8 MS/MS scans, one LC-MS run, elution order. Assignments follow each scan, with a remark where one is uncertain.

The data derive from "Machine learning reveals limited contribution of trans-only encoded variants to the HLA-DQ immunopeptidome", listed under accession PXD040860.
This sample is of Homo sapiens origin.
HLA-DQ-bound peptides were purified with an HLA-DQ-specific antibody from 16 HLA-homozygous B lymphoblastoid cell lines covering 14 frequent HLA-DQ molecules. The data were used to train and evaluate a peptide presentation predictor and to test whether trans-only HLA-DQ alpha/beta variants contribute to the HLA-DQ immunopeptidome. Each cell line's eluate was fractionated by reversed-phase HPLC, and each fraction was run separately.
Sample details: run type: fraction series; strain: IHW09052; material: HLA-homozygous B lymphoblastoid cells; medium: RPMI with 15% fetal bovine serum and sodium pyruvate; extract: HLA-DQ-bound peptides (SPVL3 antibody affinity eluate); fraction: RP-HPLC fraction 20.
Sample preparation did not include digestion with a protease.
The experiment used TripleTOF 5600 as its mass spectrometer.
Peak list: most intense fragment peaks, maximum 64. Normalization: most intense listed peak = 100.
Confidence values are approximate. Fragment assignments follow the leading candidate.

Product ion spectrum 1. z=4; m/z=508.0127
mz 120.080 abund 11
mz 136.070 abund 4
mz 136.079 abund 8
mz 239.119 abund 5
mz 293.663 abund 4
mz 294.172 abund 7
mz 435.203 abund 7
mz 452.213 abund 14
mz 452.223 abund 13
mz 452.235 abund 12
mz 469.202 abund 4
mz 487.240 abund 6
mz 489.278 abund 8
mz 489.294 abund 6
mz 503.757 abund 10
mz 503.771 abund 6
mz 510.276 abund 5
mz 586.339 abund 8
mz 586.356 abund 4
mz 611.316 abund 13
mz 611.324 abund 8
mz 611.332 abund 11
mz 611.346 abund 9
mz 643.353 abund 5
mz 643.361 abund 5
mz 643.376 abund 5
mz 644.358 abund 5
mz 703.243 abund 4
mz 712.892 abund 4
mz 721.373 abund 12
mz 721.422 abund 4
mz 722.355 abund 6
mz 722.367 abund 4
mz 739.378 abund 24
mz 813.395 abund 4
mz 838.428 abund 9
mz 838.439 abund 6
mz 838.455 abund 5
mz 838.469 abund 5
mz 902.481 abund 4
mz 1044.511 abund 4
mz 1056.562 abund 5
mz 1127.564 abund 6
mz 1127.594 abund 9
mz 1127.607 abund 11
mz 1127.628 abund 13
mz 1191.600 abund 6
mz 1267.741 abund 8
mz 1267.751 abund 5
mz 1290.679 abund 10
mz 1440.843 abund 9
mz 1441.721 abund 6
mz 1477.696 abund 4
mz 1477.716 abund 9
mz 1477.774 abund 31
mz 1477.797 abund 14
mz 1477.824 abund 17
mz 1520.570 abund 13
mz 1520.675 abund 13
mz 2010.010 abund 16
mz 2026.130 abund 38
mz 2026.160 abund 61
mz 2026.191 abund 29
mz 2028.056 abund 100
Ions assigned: b7 = 739.378, b4 = 452.223, b7-H2O = 721.373, F immonium = 120.080, y11 = 1290.679, precursor-NH3(4+) = 503.757, y10 = 1127.594, y5 = 611.324, b4-NH3 = 435.203, b11 = 1191.600, b9(2+) = 487.240, b7-NH3 = 722.355, y7 = 838.455, y9 = 1056.562, y4 = 510.276, b10 = 1044.511
Call: KADHVSTYAAFVQTHRPT (prob. 90%)
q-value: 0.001
Species: Homo sapiens

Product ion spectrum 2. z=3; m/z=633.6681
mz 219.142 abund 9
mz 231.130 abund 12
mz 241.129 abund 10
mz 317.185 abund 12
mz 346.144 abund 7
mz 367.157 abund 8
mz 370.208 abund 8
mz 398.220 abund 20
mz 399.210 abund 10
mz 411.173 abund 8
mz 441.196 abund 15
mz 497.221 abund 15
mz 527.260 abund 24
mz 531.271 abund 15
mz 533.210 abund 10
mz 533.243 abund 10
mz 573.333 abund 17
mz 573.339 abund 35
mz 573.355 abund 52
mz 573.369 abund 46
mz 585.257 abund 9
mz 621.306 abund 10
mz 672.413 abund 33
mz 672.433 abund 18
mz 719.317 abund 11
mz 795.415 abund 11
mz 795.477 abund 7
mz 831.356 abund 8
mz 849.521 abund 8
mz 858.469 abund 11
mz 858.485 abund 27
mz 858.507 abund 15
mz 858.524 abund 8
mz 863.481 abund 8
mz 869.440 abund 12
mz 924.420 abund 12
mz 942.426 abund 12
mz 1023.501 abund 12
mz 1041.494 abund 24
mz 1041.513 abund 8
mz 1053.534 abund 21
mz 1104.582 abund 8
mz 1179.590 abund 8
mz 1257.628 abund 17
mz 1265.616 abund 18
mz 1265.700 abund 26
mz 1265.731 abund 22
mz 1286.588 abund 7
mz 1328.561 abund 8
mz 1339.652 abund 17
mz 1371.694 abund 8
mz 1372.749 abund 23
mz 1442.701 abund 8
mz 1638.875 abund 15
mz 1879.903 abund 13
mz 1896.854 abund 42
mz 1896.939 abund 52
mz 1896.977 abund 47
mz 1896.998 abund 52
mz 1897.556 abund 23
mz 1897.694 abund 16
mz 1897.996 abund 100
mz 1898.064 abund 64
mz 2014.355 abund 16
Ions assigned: y6 = 573.339, y7 = 672.413, y8 = 858.485, b10 = 1041.494, b4 = 527.260, y14 = 1372.749, b3 = 398.220, b10-H2O = 1023.501, b9 = 942.426, b9-H2O = 924.420
Call: LFHEPGSSSVWVGGRGKV (prob. 90%)
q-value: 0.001
Species: Homo sapiens

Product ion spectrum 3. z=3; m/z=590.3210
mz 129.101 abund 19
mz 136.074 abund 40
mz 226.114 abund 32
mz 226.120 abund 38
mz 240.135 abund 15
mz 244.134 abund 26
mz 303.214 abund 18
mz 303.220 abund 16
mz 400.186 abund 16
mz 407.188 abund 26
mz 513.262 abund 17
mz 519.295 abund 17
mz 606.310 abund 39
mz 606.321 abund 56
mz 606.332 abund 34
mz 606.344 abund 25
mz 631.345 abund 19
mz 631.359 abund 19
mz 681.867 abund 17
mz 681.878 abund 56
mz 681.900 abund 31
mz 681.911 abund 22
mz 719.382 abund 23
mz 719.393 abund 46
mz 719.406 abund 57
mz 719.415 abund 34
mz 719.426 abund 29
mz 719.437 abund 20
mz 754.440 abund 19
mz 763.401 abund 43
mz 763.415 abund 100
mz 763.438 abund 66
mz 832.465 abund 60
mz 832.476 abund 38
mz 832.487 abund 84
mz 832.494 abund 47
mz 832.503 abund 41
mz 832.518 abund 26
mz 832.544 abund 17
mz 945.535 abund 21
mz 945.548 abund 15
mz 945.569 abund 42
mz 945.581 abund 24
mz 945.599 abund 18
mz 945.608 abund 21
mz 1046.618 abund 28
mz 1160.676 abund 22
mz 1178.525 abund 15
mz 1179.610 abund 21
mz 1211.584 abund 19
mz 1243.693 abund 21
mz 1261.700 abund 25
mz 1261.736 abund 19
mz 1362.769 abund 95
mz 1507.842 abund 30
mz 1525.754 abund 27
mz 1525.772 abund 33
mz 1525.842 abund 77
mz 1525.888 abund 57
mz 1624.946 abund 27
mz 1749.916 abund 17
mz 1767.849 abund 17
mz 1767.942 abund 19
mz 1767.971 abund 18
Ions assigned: y13(2+) = 763.415, y12 = 1362.769, y7 = 832.487, y13 = 1525.842, y6 = 719.406, y12(2+) = 681.878, y5 = 606.321, y8 = 945.569, Y immonium = 136.074, b3-H2O = 226.120, y9 = 1046.618, b3 = 244.134, b4 = 407.188, y11 = 1261.700, y10 = 1160.676, y11-H2O = 1243.693, y11(2+) = 631.359, y2 = 303.214, y4 = 519.295
Call: GSVYTTNTILLSSEKR (prob. 99%)
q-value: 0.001
Species: Homo sapiens

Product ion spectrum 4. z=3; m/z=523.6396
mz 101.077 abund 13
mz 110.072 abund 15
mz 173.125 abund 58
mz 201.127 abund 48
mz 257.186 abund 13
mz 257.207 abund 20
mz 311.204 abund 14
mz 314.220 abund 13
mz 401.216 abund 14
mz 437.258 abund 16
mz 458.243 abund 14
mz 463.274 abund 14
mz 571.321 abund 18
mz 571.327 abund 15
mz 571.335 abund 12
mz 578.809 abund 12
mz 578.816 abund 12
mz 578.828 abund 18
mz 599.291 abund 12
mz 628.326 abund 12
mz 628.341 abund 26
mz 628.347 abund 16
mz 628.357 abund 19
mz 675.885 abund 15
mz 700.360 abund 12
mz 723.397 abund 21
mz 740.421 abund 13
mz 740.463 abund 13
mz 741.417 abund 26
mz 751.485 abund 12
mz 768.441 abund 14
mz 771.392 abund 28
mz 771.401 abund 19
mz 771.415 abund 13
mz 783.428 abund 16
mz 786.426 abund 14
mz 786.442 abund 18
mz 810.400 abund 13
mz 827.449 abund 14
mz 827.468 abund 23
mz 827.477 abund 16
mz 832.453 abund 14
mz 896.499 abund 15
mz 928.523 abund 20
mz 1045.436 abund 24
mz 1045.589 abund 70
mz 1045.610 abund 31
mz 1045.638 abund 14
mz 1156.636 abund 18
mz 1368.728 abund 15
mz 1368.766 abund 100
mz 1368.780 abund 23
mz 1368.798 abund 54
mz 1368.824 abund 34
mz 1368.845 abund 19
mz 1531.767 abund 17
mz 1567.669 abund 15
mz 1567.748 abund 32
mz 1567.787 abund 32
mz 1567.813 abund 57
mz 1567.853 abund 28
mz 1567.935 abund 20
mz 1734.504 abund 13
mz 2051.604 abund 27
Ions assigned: a2 = 173.125, b2 = 201.127, y13 = 1368.780, y12(2+) = 628.357, y7 = 771.401, y11 = 1156.636, y5 = 571.321, y13-H2O(2+) = 675.885, y4 = 458.243, y6 = 700.360, b6 = 571.335, y11(2+) = 578.816
Call: TVIVGTVKAELPEGR (prob. 99%)
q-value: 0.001
Species: Homo sapiens

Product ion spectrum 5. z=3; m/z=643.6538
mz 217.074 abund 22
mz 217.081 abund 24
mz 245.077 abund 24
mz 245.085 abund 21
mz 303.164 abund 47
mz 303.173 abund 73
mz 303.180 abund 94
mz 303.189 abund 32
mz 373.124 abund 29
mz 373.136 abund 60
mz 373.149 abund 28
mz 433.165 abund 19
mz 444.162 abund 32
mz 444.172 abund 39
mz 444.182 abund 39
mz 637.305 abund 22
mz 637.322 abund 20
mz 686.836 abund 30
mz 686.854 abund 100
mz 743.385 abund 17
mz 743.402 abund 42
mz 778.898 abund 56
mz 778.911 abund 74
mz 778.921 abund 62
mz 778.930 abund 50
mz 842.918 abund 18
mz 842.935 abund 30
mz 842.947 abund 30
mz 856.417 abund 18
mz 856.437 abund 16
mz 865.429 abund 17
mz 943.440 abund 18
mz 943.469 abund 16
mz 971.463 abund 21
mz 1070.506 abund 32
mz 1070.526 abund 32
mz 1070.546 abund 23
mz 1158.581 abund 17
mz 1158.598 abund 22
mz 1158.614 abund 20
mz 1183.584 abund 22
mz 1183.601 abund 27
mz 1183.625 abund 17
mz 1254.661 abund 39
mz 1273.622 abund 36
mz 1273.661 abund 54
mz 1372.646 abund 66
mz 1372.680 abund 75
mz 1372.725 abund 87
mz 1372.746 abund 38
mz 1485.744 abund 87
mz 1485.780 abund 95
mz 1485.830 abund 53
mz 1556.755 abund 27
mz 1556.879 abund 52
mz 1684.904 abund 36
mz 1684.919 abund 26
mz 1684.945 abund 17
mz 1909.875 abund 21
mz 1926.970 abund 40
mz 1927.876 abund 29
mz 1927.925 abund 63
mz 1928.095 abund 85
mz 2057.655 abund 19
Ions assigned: y12(2+) = 686.854, y13 = 1485.780, y2 = 303.180, y12 = 1372.680, y14(2+) = 778.911, b3 = 373.136, b4 = 444.172, y11 = 1273.622, y15 = 1684.904, y15(2+) = 842.935, a2 = 217.081, b2 = 245.077, y10 = 1158.598, y11(2+) = 637.322, y8-NH3 = 943.440, y13(2+) = 743.385
Call: DEQAIVDVVANRSNDQR (prob. 90%)
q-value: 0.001
Species: Homo sapiens

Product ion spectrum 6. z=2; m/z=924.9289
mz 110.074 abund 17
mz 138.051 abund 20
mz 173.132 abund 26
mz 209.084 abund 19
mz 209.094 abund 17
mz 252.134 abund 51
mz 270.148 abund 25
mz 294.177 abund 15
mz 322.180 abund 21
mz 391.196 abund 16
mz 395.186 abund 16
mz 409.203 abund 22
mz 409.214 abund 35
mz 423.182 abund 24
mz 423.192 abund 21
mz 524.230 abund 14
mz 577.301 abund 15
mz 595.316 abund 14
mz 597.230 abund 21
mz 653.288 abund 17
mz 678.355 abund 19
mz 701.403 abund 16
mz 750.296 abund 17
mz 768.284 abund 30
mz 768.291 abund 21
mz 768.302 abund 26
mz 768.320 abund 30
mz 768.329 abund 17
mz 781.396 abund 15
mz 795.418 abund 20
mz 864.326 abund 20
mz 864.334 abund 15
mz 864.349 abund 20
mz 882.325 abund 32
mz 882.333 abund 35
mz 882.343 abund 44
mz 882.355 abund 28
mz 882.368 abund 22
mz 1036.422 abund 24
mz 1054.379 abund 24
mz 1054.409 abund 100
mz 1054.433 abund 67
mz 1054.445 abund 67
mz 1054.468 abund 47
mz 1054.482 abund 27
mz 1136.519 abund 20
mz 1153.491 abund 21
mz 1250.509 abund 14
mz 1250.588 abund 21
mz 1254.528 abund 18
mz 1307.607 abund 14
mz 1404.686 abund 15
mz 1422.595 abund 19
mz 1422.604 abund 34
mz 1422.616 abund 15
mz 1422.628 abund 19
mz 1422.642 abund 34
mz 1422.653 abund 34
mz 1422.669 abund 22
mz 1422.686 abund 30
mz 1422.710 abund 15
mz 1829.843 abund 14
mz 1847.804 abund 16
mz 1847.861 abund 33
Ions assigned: y10 = 1054.433, y8-H2O = 882.343, internal PGMH = 423.182, y10-H2O = 1036.422, b4-H2O = 409.203, b3-H2O = 322.180, y11 = 1153.491, b8 = 795.418, b7-H2O = 678.355, y14 = 1422.628, y12 = 1254.528, b2-H2O = 209.094, H immonium = 110.074, b6-H2O = 577.301, internal PGMHT = 524.230, b6 = 595.316
Call: EPLSPATVPGMHTEDNPG (prob. 60%)

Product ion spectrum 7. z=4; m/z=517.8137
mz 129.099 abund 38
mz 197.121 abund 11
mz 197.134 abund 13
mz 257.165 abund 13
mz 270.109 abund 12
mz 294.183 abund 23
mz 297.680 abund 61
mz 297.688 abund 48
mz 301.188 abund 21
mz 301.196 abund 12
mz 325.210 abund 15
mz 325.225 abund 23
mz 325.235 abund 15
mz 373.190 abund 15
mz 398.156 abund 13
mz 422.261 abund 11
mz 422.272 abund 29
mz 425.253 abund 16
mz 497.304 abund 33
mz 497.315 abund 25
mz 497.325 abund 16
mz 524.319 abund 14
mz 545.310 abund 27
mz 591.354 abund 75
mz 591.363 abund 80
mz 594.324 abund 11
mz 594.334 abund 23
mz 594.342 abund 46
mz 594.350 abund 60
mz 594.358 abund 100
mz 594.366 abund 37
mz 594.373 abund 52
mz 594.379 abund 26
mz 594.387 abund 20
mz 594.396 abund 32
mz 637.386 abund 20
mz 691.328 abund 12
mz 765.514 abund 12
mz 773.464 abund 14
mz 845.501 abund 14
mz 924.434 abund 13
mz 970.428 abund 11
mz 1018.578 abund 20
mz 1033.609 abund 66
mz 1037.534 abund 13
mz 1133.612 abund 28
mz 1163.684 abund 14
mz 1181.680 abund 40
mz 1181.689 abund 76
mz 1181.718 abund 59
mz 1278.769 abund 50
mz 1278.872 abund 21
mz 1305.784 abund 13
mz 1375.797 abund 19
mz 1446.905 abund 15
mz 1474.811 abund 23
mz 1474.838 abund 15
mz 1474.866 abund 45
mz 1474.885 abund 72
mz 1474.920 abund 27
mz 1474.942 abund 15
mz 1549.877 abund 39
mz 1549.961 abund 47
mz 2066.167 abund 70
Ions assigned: y6 = 594.358, b11(2+) = 591.354, b14 = 1474.885, b11 = 1181.718, b12 = 1278.769, y6(2+) = 297.688, y5 = 497.304, internal PVK = 325.225, internal PPV = 294.183, y3 = 301.188, b13 = 1375.797, b4 = 425.253, b5 = 524.319, y8-NH3 = 773.464, b11-H2O = 1163.684
Call: APKQVIKPTFAPPVPPVKPG (prob. 90%)
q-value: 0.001
Species: Homo sapiens

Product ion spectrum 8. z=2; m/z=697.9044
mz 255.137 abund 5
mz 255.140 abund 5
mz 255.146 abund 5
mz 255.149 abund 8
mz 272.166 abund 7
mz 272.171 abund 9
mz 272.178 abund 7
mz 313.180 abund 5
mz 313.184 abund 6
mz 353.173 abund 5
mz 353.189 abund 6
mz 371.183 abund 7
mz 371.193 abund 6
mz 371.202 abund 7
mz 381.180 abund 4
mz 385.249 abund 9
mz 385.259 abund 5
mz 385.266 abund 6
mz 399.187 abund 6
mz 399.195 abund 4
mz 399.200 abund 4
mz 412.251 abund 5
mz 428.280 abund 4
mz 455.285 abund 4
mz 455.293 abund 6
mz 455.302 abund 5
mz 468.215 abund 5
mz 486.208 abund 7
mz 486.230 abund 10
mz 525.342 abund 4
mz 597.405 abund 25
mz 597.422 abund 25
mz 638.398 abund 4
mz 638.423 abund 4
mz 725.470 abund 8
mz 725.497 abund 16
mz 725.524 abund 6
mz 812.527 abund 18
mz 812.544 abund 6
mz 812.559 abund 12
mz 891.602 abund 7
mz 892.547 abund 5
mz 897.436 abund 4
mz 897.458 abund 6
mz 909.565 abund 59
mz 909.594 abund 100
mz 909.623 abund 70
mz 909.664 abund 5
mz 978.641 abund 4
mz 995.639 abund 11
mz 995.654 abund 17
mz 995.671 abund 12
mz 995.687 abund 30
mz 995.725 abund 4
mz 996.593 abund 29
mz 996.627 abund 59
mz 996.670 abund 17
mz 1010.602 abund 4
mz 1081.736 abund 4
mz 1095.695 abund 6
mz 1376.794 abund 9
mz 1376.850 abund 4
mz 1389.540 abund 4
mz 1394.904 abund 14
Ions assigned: y8 = 909.594, y9 = 996.627, y5 = 597.405, y7 = 812.527, y6 = 725.497, y2 = 272.171, a4 = 371.193, b4 = 399.187, b9 = 897.458, internal PSK = 313.184, y10 = 1095.695, b5-H2O = 468.215, y8(2+) = 455.302, y3 = 385.259, y2-NH3 = 255.146, y8-NH3 = 892.547, b4-H2O = 381.180, internal PSKVIL = 638.423, internal PSKVI = 525.342
Call: (-17.03)-QTSVSPSKVILPR (prob. 99%)
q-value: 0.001
Species: Homo sapiens